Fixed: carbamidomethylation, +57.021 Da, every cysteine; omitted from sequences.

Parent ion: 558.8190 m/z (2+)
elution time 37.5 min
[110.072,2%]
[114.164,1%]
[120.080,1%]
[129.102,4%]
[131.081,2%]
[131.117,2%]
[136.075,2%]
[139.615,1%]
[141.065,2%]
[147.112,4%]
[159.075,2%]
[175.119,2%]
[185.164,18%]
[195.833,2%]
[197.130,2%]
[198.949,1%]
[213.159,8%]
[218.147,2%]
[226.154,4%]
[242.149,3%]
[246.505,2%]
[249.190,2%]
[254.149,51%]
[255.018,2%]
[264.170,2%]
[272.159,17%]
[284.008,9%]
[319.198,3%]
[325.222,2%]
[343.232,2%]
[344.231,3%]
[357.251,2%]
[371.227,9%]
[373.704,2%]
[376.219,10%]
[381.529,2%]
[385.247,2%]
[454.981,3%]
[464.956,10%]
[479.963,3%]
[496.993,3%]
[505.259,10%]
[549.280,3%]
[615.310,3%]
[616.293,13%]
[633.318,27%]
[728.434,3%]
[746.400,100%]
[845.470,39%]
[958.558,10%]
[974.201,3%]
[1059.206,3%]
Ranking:
#1 GTLVLQEGTAK, probability 90%
Modified residues: none
Formula: C48H85N13O17
Calculated mass: 1115.6186 Da
Error: +4.3 ppm
Explained intensity: 81%
Cleavages seen: 9 of 10
Protein match: Polyunsaturated fatty acid lipoxygenase ALOX15B (ALOX15B, O15296)
Protein's organism: Homo sapiens
Observed mass: 1115.623 Da
Order not shown by the fragments: G1-T2
Labelled peaks: {"147.112": "y1", "218.147": "y2", "319.198": "y3", "376.219": "y4", "505.259": "y5", "633.318": "y6", "746.400": "y7", "373.704": "y7^2+", "845.470": "y8", "958.558": "y9", "159.075": "b2", "272.159": "b3", "371.227": "b4", "129.102": "y1-18", "615.310": "y6-18", "616.293": "y6-17", "141.065": "b2-18", "254.149": "b3-18", "131.081": "a2", "343.232": "a4", "185.164": "int. LV-28", "213.159": "int. LV", "242.149": "int. LQ"}

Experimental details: This one is from Homo sapiens. Fragmentation was carried out by HCD.